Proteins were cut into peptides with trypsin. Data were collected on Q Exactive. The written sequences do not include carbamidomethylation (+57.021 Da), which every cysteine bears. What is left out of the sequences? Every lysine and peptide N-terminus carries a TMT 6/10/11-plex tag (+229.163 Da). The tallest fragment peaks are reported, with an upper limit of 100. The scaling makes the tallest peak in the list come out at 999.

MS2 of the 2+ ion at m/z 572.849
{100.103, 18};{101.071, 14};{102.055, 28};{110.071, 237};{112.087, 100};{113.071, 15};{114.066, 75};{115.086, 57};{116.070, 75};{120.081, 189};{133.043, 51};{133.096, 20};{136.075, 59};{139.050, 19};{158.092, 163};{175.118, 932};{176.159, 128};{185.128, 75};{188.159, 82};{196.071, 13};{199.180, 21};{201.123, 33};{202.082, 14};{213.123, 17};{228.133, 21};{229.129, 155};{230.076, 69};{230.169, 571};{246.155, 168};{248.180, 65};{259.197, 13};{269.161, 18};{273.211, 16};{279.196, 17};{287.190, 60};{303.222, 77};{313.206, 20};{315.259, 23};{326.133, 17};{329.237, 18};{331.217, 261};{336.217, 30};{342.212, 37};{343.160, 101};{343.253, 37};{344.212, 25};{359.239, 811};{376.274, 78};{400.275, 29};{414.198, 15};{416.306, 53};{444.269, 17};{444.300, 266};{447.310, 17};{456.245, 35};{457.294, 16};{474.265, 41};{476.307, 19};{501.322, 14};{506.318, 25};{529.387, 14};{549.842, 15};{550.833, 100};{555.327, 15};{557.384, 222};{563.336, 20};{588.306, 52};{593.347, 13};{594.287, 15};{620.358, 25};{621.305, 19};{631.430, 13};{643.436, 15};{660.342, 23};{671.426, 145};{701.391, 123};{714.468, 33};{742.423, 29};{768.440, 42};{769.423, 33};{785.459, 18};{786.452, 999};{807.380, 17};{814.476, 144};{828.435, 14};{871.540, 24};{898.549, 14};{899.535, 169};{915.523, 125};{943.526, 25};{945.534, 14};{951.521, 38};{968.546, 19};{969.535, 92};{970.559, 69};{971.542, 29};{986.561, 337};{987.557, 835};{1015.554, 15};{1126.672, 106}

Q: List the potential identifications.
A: TILNDIAR
Match confidence: confident

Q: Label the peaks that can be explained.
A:
R-NH3 immonium	112.087
y1-NH3	158.092
y1	175.118
int(IA)	185.128
int(ND-CO)	202.082
int(LN)	228.133
y2-NH3	229.129
int(ND)	230.076
whole tag	230.169
y2	246.155
a1	303.222
b1	331.217
y3-NH3	342.212
int(LND)	343.160
y3	359.239
int(NDIA)	414.198
a2	416.306
b2	444.300
int(ILND)	456.245
y4	474.265
a3	529.387
b3	557.384
y5	588.306
b4	671.426
y6	701.391
b5-H2O	768.440
b5-NH3	769.423
b5	786.452
y7	814.476
a6	871.540
b6	899.535

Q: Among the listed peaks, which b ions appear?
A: b1, b2, b3, b4, b5 and b6.